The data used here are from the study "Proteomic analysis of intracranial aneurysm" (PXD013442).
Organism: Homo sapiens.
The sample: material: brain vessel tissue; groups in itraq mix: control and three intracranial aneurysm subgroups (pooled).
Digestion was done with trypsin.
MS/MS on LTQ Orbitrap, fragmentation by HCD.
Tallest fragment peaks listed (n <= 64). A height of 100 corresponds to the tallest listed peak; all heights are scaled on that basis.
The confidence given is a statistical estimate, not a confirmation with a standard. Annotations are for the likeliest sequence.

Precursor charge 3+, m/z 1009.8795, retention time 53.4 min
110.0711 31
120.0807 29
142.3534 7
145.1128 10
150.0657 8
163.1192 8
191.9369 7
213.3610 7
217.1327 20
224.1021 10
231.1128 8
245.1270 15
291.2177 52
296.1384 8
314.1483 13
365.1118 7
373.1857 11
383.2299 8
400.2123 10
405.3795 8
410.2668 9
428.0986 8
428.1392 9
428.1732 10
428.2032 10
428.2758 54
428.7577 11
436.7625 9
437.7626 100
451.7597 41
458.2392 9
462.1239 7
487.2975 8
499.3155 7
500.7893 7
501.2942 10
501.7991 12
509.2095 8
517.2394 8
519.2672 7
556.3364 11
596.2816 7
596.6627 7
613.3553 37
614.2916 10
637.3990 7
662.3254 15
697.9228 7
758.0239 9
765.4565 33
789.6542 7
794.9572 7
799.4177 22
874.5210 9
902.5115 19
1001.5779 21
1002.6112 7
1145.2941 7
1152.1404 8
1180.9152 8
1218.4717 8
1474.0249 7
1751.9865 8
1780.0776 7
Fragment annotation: 110.07: imm H; 120.08: imm F; 217.13: PF-CO internal; 245.13: PF internal; 291.22: y1; 373.19: PFQ internal; 383.23: b4^2; 400.21: y7^2; 410.27: y2-H2O; 428.28: y2; 451.76: b5^2; 499.32: y3; 501.29: b6^2; 556.34: y4; 613.36: y5; 614.29: PGSPFQ internal; 637.40: b3; 765.46: b4; 799.42: y7; 874.52: a5; 902.51: b5; 1001.58: b6
Likeliest peptide: [iTRAQ4plex]-YK[iTRAQ4plex]GQHVPGSPFQFTVGPLGEGGAHK[iTRAQ4plex] [very likely]
PTMs: an iTRAQ 4-plex tag on the N-terminus, an iTRAQ 4-plex tag on K2 and an iTRAQ 4-plex tag on K25
Chemical formula: C131[13C]9H211N36[15N]3O36
Monoisotopic mass: 3026.6092 Da
Explained intensity: 51%
Bonds covered: 10 of 24
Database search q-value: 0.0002
Protein: Filamin-A (FLNA, P21333)
Residues: 2216-2240
Species: Homo sapiens
Observed mass: 3026.617 Da
Order not fixed by the main ion series: Y1-G3, P7-L18, G19-E20